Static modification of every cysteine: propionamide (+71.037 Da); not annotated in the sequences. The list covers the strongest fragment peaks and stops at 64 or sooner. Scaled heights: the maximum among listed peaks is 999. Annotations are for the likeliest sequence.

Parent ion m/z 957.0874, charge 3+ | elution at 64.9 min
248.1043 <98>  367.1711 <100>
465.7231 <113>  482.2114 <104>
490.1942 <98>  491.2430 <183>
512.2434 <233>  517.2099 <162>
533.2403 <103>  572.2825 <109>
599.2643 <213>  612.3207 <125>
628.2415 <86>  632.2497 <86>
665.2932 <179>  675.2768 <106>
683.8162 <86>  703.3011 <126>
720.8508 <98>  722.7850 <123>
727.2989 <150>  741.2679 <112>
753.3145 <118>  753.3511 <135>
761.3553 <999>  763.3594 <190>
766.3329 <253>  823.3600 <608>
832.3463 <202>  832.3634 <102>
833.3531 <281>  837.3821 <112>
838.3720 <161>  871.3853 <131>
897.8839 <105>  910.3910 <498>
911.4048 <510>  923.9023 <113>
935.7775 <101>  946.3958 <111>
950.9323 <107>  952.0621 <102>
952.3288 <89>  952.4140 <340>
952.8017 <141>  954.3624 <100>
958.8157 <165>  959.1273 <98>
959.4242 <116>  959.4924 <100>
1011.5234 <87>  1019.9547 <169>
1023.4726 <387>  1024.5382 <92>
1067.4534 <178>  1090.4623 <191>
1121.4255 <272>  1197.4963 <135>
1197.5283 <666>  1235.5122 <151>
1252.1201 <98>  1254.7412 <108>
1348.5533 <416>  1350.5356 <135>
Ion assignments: 491.2430 y4 | 665.2932 y5 | 766.3329 y6 | 823.3600 y7 | 910.3910 y8 | 1023.4726 y9 | 512.2434 y9++ | 1197.5283 y10 | 599.2643 y10++ | 761.3553 y13++ | 832.3634 y21+++ | 490.1942 b4 | 703.3011 b6 | 832.3463 b7 | 1121.4255 b9 | 1348.5533 b11 | 923.9023 y16-NH3++ | 248.1043 a2 | 517.2099 internal VNEC | 612.3207 internal PNICL
Candidates:
#1 TCVDVNECDLNPNICLSGTCENTK (99%)
Mods: only the fixed ones; Mass error: +0.2 ppm; Matched intensity: 50%; Bonds covered: 13 of 23; From protein: Fibrillin-1 (FBN1, P35555); Protein's organism: Homo sapiens; Order not shown by the fragments: T1-V3, V5-N6, C8-D9, L10-N11, P12-I14, E21-K24

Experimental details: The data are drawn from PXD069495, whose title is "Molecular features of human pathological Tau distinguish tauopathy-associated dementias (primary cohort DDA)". The material is from Homo sapiens. Conditions of this sample: material: cerebral cortex; clinical group: chronic traumatic encephalopathy; extract: sarkosyl-insoluble fraction. The proteins were cleaved with trypsin. The mass spectrometer used for acquisition was timsTOF Pro.